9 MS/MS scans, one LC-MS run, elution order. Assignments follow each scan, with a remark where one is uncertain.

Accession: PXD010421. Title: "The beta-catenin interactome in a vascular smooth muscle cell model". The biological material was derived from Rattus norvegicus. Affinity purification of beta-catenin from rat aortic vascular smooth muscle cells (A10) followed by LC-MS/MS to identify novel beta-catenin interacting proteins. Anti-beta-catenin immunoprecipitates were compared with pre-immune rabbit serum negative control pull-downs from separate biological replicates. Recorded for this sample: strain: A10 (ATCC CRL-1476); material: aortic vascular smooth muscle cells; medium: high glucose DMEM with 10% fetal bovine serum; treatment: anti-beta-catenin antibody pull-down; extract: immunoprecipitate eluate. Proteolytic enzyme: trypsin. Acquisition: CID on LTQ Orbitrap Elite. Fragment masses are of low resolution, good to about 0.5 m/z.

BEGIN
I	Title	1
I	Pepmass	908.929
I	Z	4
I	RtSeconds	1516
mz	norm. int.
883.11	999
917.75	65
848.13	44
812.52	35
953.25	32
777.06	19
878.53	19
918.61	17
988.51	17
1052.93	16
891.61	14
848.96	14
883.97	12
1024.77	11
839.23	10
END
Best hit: (cam)-SSGPPPPSGSSGSEAAAGAAAPASQHPATGTGAVQTEAMK (0.15); or SSGPPPPSGSSGSEAAAGAAAPASQH(cam)PATGTGAVQTEAMK (0.10); or anything else (0.75)
Too few site-determining ions to place the modification firmly.
Annotated peaks, taking the likeliest candidate: nothing assigned

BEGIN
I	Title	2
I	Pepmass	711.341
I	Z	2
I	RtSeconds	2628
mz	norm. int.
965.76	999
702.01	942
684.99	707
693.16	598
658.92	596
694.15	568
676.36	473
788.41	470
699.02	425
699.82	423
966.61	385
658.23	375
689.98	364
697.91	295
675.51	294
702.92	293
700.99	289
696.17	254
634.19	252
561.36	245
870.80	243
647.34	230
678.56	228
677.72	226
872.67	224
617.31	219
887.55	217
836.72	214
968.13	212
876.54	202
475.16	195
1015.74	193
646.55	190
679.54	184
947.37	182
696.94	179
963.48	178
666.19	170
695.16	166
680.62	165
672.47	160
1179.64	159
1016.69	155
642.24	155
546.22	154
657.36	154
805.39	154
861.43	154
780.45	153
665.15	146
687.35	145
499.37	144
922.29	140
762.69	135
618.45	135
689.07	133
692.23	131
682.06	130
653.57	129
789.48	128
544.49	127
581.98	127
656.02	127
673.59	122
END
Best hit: (cam)-SDFQVNLNNASR (0.20); or SD(cam)FQVNLNNASR (0.15); or anything else (0.65)
Too few site-determining ions to place the modification firmly.
Annotated peaks, taking the likeliest candidate: 561.36 y5, 788.41 y7, 887.55 y8, 581.98 y10^2, 634.19 b5, 861.43 b7, 657.36 y6-NH3, 617.31 b5-NH3, 702.01 parent-H2O^2, 789.48 y7 13C

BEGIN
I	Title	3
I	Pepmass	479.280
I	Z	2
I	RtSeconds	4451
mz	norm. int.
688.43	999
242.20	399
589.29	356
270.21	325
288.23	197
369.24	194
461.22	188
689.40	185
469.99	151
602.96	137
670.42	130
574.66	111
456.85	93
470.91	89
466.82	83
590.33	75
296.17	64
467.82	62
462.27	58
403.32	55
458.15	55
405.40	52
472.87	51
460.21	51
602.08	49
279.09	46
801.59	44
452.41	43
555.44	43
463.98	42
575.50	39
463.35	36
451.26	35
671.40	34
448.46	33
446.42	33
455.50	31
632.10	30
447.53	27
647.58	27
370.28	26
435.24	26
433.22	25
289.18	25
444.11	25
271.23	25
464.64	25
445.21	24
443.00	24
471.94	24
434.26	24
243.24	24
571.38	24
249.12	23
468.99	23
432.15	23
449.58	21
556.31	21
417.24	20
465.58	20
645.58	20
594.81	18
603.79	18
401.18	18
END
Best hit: (cam)-VLVWDLR (0.90)
Mods: carbamidomethylation on the N-terminus
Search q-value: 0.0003
Annotated peaks: 288.23 y2, 403.32 y3, 589.29 y4, 688.43 y5, 270.21 b2, 369.24 b3, 555.44 b4, 670.42 b5, 571.38 y4-H2O, 242.20 a2, 370.28 b3 13C, 556.31 b4 13C, 590.33 y4 13C, 689.40 y5 13C

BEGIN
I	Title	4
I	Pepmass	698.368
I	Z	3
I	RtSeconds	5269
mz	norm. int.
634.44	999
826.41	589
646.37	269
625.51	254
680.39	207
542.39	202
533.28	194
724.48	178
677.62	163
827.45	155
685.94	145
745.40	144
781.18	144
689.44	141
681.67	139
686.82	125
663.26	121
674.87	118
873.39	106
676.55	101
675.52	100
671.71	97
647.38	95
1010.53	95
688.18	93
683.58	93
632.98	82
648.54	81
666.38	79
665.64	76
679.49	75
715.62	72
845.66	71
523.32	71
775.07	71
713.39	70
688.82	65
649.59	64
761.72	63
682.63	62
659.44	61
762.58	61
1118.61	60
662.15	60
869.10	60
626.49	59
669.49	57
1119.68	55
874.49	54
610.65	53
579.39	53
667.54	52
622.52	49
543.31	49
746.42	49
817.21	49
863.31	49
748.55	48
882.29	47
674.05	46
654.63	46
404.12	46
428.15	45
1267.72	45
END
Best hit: (cam)-KLDPDSIPSPIQVIENDR (0.30); or KLDPD(cam)SIPSPIQVIENDR (0.30); or KLD(cam)PDSIPSPIQVIENDR (0.15); or anything else (0.25)
Too few site-determining ions to place the modification firmly.
Annotated peaks, taking the likeliest candidate: 404.12 y3, 533.28 y4, 646.37 y5, 745.40 y6, 873.39 y7, 542.39 y9^2, 1267.72 y11, 634.44 y11^2, 713.39 b6, 826.41 b7, 1010.53 b9, 674.87 b12^2, 724.48 b13^2, 781.18 b14^2, 845.66 b15^2, 625.51 y11-H2O^2, 647.38 y5 13C, 746.42 y6 13C, 827.45 b7 13C, 874.49 y7 13C

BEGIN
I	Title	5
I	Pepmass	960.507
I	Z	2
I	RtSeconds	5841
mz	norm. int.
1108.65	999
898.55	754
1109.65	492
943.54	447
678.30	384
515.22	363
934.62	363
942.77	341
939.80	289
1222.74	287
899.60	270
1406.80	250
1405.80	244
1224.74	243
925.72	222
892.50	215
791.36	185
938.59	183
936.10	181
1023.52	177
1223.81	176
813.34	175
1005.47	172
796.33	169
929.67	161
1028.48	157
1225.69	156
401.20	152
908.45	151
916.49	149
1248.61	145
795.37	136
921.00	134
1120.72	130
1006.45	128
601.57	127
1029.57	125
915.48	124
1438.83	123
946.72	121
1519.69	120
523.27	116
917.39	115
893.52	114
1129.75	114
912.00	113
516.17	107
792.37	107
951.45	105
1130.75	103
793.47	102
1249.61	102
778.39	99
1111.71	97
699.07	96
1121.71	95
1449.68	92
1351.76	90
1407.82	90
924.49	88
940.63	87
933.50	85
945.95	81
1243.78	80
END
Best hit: (cam)-ITISSLQDLTLYNPER (0.70); or anything else (0.30)
Annotated peaks: 401.20 y3, 515.22 y4, 678.30 y5, 791.36 y6, 892.50 y7, 1005.47 y8, 1248.61 y10, 915.48 b8, 1028.48 b9, 1405.80 b12, 1519.69 b13, 1224.74 b11-H2O, 951.45 parent-H2O^2, 516.17 y4 13C, 792.37 y6 13C, 893.52 y7 13C, 1006.45 y8 13C, 1029.57 b9 13C, 1249.61 y10 13C, 1406.80 b12 13C

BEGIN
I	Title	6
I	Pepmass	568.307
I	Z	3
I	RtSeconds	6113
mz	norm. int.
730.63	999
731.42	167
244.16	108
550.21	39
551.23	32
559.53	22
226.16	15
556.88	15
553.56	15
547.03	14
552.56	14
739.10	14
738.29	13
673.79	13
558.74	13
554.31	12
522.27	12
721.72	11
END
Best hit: INEAIVAVQAIIADPK and a calcium ion in place of two protons (+37.947 Da), position not fixed by the fragments (0.40); or anything else (0.60)
Annotated peaks: 244.16 y2, 730.63 b14^2

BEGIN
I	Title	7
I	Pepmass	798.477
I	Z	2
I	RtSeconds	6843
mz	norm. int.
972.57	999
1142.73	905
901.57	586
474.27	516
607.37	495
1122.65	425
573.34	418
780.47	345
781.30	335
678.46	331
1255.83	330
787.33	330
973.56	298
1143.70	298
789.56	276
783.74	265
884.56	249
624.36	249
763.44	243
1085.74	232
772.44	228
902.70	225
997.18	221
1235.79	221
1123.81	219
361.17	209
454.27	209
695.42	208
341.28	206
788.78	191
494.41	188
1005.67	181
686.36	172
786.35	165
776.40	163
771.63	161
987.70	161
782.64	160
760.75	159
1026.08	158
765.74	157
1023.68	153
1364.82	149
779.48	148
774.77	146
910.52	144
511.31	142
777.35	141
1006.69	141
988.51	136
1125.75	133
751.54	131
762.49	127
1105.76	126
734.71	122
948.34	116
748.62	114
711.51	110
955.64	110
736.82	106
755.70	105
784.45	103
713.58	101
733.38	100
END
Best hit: (cam)-LGLLGLANTLVIEGR (0.70); or anything else (0.30)
Annotated peaks: 361.17 y3, 474.27 y4, 573.34 y5, 686.36 y6, 787.33 y7, 901.57 y8, 972.57 y9, 1085.74 y10, 1142.73 y11, 1255.83 y12, 713.58 y14^2, 341.28 b3, 454.27 b4, 511.31 b5, 624.36 b6, 695.42 b7, 910.52 b9, 1023.68 b10, 1122.65 b11, 1235.79 b12, 1364.82 b13, 884.56 y8-NH3, 1005.67 b10-H2O, 1105.76 b11-NH3, 789.56 parent-H2O^2, 902.70 y8 13C, 973.56 y9 13C, 1006.69 b10-H2O 13C, 1123.81 b11 13C, 1143.70 y11 13C

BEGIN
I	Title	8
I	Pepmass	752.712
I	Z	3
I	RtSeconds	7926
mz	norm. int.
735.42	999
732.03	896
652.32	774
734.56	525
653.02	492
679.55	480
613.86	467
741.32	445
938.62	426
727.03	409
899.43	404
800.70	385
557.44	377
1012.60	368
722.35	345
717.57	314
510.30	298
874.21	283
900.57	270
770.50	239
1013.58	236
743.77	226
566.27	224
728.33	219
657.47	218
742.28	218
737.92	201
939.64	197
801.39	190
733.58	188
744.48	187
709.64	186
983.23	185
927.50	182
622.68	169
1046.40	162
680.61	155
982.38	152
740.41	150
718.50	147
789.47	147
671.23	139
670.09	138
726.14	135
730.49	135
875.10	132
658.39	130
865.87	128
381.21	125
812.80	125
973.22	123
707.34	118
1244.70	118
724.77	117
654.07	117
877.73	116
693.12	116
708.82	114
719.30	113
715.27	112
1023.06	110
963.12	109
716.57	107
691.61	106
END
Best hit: (cam)-YHEQLSTQSLIELFESFK (0.45); or YH(cam)EQLSTQSLIELFESFK (0.20); or YHE(cam)QLSTQSLIELFESFK (0.05); or anything else (0.30)
Too few site-determining ions to place the modification firmly.
Annotated peaks, taking the likeliest candidate: 381.21 y3, 510.30 y4, 657.47 y5, 770.50 y6, 899.43 y7, 1012.60 y8, 728.33 b5, 566.27 b9^2, 1244.70 b10, 679.55 b11^2, 800.70 b13^2, 874.21 b14^2, 938.62 b15^2, 557.44 b9-H2O^2, 613.86 b10-H2O^2, 973.22 b16-H2O^2, 900.57 y7 13C, 1013.58 y8 13C

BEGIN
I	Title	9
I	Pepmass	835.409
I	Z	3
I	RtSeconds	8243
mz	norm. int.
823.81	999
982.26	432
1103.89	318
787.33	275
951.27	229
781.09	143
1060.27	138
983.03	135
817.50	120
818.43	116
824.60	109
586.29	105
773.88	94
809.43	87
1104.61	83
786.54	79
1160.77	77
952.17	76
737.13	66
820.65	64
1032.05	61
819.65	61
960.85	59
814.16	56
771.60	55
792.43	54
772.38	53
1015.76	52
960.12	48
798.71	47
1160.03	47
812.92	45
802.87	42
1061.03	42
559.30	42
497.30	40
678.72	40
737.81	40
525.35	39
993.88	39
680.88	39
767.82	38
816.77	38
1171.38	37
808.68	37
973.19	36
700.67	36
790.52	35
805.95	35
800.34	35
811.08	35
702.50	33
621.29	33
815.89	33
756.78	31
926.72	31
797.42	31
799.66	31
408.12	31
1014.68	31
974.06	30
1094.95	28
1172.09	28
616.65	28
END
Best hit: QGLSGVPILSEEELSLLDEFYK with a calcium ion in place of two protons (+37.947 Da) (unlocalised) (0.40); or anything else (0.60)
Annotated peaks: 586.29 y4, 814.16 y6, 982.26 y16^2, 1060.27 y18^2, 1103.89 y19^2, 1160.03 y20^2, 951.27 b18-H2O^2 or b18-NH3^2